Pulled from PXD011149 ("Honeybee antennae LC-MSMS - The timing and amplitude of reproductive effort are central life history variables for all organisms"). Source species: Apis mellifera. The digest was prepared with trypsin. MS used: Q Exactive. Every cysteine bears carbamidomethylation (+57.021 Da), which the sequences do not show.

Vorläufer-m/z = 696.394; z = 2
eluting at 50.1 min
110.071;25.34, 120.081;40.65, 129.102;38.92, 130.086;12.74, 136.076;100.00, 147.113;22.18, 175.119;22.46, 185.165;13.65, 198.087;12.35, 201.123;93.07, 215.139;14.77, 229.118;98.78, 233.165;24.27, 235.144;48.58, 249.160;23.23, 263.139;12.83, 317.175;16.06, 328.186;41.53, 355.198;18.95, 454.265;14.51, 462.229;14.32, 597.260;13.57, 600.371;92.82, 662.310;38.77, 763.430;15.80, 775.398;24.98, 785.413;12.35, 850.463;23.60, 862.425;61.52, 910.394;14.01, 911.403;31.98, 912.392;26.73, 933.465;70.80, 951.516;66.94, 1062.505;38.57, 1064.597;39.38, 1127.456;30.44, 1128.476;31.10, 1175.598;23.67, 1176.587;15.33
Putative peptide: DLVITSYPGTVVK, confident, 99%
PTMs: none | Matched intensity: 50% | Taxon: Apis mellifera | Stretches of unproven order: D1-L2, P8-V12
Marked peaks: y1-H2O+ at 129.102 | y1-NH3+ at 130.086 | imm Y at 136.076 | y1+ at 147.113 | a2+ at 201.123 | internal-IT at 215.139 | b2+ at 229.118 | b3+ at 328.186 | internal-PGTV at 355.198 | internal-PGTVV at 454.265 | y6+ at 600.371 | y7+ at 763.430 | y8+ at 850.463 | y9+ at 951.516 | y10+ at 1064.597